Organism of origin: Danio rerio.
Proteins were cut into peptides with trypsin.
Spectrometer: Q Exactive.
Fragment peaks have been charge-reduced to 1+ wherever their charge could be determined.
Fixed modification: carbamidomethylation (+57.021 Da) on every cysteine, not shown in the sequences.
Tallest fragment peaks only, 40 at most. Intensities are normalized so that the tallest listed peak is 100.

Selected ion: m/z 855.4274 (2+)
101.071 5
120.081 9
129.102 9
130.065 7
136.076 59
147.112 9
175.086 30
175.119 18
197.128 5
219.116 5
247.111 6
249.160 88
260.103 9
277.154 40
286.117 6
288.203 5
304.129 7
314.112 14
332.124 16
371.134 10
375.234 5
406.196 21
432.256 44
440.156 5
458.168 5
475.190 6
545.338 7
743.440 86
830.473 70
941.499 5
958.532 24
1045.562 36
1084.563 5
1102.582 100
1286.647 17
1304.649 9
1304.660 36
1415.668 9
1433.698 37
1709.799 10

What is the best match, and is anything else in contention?
1. YIEW(+15.99)GSQSPTIGSLR - probable, 90%

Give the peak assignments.
101.071: Q immonium, 136.076: Y immonium, 175.119: y1, 249.160: a2, 260.103: internal-W(+15.99)G, 277.154: b2, 288.203: y2, 304.129: internal-EW(+15.99)-CO, 314.112: internal-EW(+15.99)-H2O, 332.124: internal-EW(+15.99), 375.234: y3, 406.196: b3, 432.256: y4, 475.190: internal-W(+15.99)GSQ, 545.338: y5, 743.440: y7, 830.473: y8, 941.499: y9-NH3, 958.532: y9, 1045.562: y10, 1084.563: y11-H2O, 1102.582: y11, 1286.647: y12-H2O, 1304.660: y12, 1433.698: y13